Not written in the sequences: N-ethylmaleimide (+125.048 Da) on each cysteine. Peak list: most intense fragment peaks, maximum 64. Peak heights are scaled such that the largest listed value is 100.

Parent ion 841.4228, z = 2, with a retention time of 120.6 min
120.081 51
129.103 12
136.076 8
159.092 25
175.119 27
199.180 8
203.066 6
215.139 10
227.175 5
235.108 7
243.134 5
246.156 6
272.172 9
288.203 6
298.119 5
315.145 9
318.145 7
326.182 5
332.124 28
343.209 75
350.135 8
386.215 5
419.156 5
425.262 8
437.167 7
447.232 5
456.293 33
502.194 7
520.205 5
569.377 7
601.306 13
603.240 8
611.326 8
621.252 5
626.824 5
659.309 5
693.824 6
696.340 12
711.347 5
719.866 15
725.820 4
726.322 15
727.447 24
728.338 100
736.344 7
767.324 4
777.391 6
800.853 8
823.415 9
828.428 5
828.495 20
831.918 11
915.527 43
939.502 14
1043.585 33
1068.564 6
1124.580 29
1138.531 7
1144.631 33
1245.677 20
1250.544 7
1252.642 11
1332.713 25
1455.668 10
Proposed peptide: LLPGYYM[Oxidation]NLSQNPR - 99%
Theoretical neutral mass: 1680.8294 Da
Explained intensity: 23%
Cleavages seen: 7 of 13
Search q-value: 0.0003
Taxon: Drosophila melanogaster
Precursor neutral mass: 1680.831 Da
Peak identities:
120.081 51 unknown
129.103 12 unknown
136.076 8 Y immonium
159.092 25 unknown
175.119 27 y1
199.180 8 a2
203.066 6 unknown
215.139 10 unknown
227.175 5 b2
235.108 7 unknown
243.134 5 unknown
246.156 6 unknown
272.172 9 y2
288.203 6 unknown
298.119 5 unknown
315.145 9 unknown
318.145 7 int. PGY
326.182 5 unknown
332.124 28 unknown
343.209 75 unknown
350.135 8 unknown
386.215 5 y3
419.156 5 unknown
425.262 8 unknown
437.167 7 unknown
447.232 5 unknown
456.293 33 unknown
502.194 7 unknown
520.205 5 unknown
569.377 7 unknown
601.306 13 y5
603.240 8 unknown
611.326 8 unknown
621.252 5 unknown
626.824 5 unknown
659.309 5 unknown
693.824 6 unknown
696.340 12 y12-CH4SO(2+)
711.347 5 unknown
719.866 15 unknown
725.820 4 unknown
726.322 15 unknown
727.447 24 unknown
728.338 100 y12(2+)
736.344 7 unknown
767.324 4 unknown
777.391 6 unknown
800.853 8 unknown
823.415 9 unknown
828.428 5 y7
828.495 20 unknown
831.918 11 unknown
915.527 43 unknown
939.502 14 unknown
1043.585 33 unknown
1068.564 6 unknown
1124.580 29 unknown
1138.531 7 y9
1144.631 33 unknown
1245.677 20 unknown
1250.544 7 unknown
1252.642 11 unknown
1332.713 25 unknown
1455.668 10 y12

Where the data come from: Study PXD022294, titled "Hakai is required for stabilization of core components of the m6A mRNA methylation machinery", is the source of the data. Material from Drosophila melanogaster was analysed. Sample conditions: strain: S2R+; material: cells; genotype: control knockdown (lacZ dsRNA). The sample was digested using trypsin. Instrument = Q Exactive Plus; fragmentation = HCD.